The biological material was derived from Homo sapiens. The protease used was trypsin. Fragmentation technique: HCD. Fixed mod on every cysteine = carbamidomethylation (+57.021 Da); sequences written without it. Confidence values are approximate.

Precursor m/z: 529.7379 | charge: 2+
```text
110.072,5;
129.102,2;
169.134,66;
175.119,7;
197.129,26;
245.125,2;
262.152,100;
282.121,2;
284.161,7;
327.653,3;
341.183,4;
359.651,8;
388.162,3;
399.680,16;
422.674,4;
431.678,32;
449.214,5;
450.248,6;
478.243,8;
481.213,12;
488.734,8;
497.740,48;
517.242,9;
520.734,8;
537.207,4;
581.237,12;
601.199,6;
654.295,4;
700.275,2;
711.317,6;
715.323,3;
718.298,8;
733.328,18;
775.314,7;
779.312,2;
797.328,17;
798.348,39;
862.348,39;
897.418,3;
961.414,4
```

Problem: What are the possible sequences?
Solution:
- PVSGHGM[Oxidation]DSR	confident

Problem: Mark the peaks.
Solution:
110.07 H immonium
169.13 a2
175.12 y1
197.13 b2
245.13 y2-NH3
262.15 y2
282.12 internal-SGH
284.16 b3
327.65 y6-CH4SO^2
341.18 b4
359.65 y6^2
388.16 y7^2
399.68 y8-CH4SO^2
422.67 y8-H2O^2
431.68 y8^2
449.21 y9-CH4SO^2
450.25 a5
478.24 b5
481.21 y9^2
497.74 parent-CH4SO^2
517.24 y5-CH4SO
520.73 parent-H2O^2
581.24 y5
654.30 y6-CH4SO
711.32 y7-CH4SO
718.30 y6
733.33 b8-CH4SO
775.31 y7
779.31 b8-H2O
797.33 b8
798.35 y8-CH4SO
862.35 y8
897.42 y9-CH4SO
961.41 y9